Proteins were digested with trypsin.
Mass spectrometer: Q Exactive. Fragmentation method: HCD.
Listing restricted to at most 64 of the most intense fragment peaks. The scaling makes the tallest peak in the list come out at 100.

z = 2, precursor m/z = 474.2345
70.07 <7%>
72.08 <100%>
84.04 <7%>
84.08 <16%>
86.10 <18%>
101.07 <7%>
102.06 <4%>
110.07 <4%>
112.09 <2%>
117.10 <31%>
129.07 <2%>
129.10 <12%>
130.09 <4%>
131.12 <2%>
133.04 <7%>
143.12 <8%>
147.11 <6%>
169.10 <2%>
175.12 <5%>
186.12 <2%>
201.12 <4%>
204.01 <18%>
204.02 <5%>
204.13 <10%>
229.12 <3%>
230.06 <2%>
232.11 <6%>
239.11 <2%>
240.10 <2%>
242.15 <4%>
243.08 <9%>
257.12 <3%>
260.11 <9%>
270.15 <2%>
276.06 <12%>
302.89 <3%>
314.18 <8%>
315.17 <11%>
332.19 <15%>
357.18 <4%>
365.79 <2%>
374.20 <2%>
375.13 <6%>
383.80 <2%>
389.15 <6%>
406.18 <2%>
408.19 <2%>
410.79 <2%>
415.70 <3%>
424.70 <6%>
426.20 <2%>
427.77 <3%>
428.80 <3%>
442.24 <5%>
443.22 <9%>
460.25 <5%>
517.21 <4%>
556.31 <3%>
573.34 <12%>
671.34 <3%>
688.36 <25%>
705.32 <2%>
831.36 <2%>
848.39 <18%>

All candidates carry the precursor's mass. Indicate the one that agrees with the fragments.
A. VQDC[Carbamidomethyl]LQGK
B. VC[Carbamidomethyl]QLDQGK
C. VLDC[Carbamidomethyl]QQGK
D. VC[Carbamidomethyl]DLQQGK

Answer: D, VC[Carbamidomethyl]DLQQGK. b and y ions matched in the spectrum: 5 for A, 7 for B, 6 for C and 10 for D.

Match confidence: 99%
Assignments: 72.08 (immonium V) | 84.04 (immonium Q-NH3) | 84.08 (immonium K-NH3) | 86.10 (immonium L/I) | 101.07 (immonium Q) | 129.10 (y1-H2O) | 130.09 (y1-NH3) | 133.04 (immonium C(cam)) | 147.11 (y1) | 186.12 (y2-H2O) | 201.12 (int(DL-CO)) | 204.13 (y2) | 229.12 (int(DL)) | 232.11 (a2) | 242.15 (int(LQ)) | 257.12 (int(QQ)) | 260.11 (b2) | 276.06 (int(C[Carbamidomethyl]D)) | 314.18 (y3-H2O) | 315.17 (y3-NH3) | 332.19 (y3) | 357.18 (int(DLQ)) | 375.13 (b3) | 389.15 (int(C[Carbamidomethyl]DL)) | 415.70 (y7-H2O^2) | 424.70 (y7^2) | 442.24 (y4-H2O) | 443.22 (y4-NH3) | 460.25 (y4) | 517.21 (int(C[Carbamidomethyl]DLQ)) | 556.31 (y5-NH3) | 573.34 (y5) | 671.34 (y6-NH3) | 688.36 (y6) | 831.36 (y7-NH3) | 848.39 (y7)